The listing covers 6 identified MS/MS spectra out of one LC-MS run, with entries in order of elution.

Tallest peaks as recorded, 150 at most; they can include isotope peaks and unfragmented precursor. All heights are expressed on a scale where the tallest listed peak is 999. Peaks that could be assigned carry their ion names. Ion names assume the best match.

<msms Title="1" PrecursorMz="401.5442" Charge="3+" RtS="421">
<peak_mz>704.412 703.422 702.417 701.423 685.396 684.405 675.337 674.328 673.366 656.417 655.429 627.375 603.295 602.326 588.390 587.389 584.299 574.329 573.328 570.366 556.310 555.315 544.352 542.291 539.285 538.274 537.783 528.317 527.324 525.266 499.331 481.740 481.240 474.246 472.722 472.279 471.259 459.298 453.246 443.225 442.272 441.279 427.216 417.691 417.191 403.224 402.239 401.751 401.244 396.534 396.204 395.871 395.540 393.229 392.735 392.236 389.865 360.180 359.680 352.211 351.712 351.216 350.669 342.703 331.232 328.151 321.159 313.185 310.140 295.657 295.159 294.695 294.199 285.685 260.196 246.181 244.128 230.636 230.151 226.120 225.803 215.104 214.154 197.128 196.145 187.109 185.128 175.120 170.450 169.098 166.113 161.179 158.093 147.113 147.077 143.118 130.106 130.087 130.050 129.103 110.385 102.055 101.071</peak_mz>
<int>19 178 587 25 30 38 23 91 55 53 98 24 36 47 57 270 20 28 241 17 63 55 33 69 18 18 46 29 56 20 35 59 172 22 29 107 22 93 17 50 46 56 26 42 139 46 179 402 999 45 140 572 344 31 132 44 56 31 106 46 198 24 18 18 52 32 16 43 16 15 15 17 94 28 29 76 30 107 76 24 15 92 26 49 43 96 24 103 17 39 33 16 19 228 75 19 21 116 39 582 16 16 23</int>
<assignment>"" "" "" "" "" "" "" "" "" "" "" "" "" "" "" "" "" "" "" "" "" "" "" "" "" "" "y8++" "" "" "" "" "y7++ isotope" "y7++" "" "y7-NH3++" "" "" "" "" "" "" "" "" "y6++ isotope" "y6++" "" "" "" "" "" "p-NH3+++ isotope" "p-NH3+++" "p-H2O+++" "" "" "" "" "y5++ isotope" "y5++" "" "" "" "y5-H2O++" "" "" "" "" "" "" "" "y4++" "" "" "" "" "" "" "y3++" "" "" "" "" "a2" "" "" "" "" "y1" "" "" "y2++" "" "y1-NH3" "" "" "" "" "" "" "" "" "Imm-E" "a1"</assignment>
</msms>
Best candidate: QLKDEEERR
How sure: 99%

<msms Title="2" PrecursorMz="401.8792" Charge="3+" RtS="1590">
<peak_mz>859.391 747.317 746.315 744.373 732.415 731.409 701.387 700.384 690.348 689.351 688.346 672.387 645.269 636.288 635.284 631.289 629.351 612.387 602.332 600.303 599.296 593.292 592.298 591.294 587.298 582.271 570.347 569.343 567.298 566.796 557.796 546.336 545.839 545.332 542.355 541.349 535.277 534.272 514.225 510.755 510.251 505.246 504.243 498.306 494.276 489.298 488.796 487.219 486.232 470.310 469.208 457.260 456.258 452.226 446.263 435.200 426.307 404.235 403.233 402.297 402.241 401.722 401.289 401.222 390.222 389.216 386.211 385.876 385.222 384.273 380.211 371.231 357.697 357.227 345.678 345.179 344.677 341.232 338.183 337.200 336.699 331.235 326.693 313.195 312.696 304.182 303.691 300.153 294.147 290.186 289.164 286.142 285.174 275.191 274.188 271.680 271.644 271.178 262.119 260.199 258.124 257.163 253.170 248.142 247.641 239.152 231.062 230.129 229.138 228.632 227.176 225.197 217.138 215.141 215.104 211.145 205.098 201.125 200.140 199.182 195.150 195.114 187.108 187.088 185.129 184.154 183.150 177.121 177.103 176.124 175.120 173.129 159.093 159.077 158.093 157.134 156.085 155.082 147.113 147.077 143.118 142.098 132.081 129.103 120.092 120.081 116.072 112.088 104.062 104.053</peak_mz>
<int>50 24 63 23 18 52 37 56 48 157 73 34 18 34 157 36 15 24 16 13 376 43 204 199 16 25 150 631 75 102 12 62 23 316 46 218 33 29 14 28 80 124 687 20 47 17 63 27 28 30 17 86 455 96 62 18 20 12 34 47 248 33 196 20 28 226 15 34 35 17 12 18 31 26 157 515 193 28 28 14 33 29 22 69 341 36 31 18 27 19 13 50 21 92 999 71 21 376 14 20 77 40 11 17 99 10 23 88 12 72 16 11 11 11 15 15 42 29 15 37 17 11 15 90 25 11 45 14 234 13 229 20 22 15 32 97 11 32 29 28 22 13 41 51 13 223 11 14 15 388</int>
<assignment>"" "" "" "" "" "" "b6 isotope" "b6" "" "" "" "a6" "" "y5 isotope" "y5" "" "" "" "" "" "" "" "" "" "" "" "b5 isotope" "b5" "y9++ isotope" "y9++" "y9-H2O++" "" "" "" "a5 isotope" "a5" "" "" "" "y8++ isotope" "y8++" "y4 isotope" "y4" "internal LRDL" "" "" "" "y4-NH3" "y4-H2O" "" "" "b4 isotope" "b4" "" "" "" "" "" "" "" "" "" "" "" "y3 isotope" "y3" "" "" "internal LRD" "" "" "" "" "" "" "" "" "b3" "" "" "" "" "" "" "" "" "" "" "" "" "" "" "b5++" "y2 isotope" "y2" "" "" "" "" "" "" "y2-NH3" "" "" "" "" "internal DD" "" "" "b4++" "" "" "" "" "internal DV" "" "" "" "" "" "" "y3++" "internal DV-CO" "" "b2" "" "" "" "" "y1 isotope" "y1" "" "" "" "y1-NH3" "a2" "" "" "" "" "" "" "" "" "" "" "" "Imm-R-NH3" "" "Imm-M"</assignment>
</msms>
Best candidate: ALRDLMDDVR
How sure: 99%

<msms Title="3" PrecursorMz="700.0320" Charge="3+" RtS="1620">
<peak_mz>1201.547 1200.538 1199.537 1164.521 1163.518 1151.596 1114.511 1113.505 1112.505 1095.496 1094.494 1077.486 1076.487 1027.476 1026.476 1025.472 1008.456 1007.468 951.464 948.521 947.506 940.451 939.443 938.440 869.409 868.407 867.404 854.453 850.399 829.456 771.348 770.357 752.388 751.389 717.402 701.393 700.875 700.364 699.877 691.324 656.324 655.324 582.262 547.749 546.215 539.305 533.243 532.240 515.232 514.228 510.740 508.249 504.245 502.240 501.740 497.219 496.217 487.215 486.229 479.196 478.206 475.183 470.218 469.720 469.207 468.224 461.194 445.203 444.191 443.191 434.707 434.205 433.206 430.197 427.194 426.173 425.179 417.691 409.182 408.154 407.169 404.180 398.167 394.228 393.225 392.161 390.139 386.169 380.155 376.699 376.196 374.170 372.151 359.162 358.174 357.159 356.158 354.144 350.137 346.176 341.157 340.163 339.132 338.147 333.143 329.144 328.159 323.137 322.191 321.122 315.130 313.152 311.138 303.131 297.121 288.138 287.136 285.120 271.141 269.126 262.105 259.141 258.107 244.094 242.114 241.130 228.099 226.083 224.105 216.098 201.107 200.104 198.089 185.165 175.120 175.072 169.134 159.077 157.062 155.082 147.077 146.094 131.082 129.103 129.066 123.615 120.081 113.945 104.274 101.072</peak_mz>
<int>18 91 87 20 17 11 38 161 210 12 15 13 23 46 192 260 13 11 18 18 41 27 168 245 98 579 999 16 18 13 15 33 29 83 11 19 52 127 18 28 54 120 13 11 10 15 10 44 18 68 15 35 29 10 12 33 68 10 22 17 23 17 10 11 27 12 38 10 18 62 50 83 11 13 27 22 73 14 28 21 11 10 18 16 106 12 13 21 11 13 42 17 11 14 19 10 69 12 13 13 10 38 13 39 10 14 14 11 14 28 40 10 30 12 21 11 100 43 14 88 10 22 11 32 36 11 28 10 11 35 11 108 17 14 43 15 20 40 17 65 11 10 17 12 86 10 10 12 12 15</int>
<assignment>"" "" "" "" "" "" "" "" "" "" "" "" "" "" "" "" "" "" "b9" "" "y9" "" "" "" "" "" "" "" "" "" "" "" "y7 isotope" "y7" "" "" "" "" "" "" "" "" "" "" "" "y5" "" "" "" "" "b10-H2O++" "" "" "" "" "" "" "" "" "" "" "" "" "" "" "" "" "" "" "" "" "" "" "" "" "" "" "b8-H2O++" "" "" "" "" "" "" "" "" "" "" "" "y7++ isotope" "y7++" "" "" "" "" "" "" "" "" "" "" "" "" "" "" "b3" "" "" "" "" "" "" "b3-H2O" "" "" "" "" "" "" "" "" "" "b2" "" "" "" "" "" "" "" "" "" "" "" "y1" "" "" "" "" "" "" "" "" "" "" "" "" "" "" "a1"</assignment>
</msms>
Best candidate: QEADTHGLVSLPVPDHLGGR
How sure: 90%
Probably co-isolated: AGASSSAPDFDAFR, 2+, precursor 699.82. Ions: b2 129.07, b3 200.10, b4 287.14, b5 374.17, y3 393.23, y4 508.25, b7 532.24, y5 655.32, y7 867.40, y8 938.44, y9 1025.47, y10 1112.51, y11 1199.54

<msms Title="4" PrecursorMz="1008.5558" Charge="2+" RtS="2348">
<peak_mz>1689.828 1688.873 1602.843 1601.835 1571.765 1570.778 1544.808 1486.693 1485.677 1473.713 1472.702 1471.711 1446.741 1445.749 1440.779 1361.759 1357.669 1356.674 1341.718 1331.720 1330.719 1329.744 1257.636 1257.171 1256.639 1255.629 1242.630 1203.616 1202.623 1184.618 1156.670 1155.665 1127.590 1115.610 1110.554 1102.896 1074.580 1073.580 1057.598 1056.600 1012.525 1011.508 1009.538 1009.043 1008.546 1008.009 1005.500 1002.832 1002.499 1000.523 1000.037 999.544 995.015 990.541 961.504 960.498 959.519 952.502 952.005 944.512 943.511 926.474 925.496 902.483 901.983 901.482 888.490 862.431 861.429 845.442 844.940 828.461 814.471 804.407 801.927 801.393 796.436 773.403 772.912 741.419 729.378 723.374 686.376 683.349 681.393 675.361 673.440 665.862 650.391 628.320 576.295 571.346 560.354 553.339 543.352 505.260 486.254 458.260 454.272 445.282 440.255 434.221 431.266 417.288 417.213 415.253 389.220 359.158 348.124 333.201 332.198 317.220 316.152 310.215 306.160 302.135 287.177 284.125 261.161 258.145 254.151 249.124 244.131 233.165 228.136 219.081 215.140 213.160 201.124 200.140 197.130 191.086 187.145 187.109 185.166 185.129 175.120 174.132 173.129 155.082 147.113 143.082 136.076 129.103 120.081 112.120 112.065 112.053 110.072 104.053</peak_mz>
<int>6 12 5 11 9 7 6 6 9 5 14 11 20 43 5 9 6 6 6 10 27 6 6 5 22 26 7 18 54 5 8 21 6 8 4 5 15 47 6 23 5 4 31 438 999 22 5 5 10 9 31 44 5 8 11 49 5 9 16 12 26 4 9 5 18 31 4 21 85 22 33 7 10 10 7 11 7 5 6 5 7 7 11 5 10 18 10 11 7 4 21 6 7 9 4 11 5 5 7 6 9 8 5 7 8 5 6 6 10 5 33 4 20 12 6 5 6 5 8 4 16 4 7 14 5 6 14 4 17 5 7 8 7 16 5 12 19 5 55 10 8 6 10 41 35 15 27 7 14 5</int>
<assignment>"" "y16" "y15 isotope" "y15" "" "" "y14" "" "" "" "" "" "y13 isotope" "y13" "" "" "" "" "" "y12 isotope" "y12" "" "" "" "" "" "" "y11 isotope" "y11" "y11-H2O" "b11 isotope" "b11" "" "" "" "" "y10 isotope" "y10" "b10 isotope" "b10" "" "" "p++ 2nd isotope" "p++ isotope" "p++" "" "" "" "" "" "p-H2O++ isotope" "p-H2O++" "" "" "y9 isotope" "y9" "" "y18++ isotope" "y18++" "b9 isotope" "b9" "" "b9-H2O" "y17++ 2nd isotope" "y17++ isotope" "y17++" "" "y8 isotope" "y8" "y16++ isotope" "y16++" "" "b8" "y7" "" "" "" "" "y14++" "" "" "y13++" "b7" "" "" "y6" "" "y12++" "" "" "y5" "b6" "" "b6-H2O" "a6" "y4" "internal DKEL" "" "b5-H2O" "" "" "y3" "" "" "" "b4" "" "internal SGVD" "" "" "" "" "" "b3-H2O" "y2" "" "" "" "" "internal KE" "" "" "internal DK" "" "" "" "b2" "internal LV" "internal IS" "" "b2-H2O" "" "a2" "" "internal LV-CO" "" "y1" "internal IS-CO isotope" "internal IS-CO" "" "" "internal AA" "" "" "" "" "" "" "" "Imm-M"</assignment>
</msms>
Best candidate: LTISGVDKELVGEVAAQMR
How sure: 99%
Probably co-isolated: IAFIVDTPESEYYGIAVK, 2+, precursor 1008.03. Ions: y1 147.11, b2 185.13, y3 317.22, b3 332.20, b4 445.28, y6 650.39, y11 1255.63, y12 1356.67, y13 1471.71, y14 1570.78

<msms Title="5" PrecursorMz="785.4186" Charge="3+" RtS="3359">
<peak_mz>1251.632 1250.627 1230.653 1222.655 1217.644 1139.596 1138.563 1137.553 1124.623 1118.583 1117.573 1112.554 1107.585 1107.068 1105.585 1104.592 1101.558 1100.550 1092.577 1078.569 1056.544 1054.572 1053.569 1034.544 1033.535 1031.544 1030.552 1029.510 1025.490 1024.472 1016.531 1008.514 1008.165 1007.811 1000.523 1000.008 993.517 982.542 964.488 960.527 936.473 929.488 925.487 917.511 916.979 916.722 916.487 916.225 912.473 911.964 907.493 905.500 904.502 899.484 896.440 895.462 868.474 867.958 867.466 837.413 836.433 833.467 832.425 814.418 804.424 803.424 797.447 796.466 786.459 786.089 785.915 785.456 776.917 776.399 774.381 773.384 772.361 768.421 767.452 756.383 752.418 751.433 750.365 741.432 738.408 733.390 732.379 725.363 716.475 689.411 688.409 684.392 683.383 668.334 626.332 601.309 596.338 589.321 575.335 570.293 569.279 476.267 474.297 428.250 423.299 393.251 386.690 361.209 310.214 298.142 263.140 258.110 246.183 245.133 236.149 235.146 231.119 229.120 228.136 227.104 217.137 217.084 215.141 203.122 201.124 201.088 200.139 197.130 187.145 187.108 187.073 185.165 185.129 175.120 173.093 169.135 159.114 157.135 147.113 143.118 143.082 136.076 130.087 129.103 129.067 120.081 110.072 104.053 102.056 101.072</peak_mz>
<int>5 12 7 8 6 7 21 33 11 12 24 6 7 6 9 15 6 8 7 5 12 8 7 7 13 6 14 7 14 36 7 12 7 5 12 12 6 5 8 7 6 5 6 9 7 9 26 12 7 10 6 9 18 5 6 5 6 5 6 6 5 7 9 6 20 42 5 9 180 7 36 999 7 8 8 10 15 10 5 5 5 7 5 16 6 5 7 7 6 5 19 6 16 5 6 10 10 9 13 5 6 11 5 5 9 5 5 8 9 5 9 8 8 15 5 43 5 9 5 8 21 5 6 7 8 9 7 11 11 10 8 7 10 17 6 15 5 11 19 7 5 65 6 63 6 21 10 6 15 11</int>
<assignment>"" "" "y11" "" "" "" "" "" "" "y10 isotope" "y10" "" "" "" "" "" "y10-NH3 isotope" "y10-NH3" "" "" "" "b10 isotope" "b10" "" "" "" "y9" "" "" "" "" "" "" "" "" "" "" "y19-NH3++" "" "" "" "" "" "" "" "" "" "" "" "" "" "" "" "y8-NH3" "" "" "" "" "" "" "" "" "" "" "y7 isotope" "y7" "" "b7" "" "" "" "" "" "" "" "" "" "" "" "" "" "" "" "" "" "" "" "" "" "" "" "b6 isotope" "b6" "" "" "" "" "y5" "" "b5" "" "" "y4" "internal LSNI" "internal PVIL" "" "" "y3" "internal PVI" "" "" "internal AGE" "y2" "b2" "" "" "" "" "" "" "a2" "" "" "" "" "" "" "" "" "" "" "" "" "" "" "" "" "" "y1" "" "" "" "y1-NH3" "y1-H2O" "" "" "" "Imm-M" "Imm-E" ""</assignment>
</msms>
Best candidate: LMEPVILAGEALSNIDVDIDVK
How sure: 90%

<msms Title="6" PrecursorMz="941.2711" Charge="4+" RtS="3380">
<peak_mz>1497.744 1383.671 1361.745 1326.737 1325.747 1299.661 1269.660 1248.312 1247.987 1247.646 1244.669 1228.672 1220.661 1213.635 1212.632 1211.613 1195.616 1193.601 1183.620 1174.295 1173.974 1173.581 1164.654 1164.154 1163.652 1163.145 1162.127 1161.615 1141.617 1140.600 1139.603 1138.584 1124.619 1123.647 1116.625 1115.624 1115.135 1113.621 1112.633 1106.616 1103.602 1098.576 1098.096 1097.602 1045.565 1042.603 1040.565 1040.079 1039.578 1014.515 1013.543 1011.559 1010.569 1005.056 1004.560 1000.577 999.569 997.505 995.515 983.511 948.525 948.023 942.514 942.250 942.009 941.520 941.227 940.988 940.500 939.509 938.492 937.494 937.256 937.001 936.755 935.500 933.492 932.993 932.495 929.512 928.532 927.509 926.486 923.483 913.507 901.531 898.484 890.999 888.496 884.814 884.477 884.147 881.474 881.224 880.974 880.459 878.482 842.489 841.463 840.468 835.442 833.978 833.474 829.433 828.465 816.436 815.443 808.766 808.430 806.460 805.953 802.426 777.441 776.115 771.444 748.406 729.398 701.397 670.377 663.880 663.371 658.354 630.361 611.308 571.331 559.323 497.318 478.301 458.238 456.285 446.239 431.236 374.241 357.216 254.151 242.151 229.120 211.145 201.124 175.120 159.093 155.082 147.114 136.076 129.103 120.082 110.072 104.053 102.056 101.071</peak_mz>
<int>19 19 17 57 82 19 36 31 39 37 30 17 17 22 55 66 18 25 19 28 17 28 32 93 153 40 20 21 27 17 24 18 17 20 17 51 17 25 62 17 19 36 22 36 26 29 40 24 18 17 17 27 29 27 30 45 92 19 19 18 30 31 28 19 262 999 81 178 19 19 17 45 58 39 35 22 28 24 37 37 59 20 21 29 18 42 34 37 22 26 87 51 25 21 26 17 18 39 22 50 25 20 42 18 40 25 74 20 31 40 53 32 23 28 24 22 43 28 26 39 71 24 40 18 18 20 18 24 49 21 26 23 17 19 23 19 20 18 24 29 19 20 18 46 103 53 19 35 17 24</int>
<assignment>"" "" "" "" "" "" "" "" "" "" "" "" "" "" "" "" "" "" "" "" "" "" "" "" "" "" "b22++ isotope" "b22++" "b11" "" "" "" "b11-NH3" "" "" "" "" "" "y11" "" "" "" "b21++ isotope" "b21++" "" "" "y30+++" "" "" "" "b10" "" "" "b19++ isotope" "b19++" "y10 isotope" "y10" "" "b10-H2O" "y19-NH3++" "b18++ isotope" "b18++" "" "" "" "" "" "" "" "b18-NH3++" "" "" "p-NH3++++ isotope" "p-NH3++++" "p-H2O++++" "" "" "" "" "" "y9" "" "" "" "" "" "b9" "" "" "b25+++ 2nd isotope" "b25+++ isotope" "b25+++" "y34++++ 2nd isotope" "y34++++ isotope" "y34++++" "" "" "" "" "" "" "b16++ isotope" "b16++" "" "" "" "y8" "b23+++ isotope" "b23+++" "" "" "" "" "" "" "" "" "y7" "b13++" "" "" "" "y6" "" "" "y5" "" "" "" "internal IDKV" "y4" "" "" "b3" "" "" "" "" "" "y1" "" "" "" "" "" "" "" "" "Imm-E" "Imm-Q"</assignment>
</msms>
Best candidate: KLDAQSAAIDKVVNVINDIADQTNLLALNAAIEAAR
How sure: 99%

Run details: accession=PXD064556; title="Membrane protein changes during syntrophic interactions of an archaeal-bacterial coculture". Organisms in this study: Nitratidesulfovibrio vulgaris str. Hildenborough and Methanococcus maripaludis S2. Sample conditions: material: whole cells; medium: CCMA medium, anaerobic, 37 °C; time: stationary phase. Proteins were cut into peptides with trypsin. MS instrument: Orbitrap Exploris 480 | fragmentation: HCD.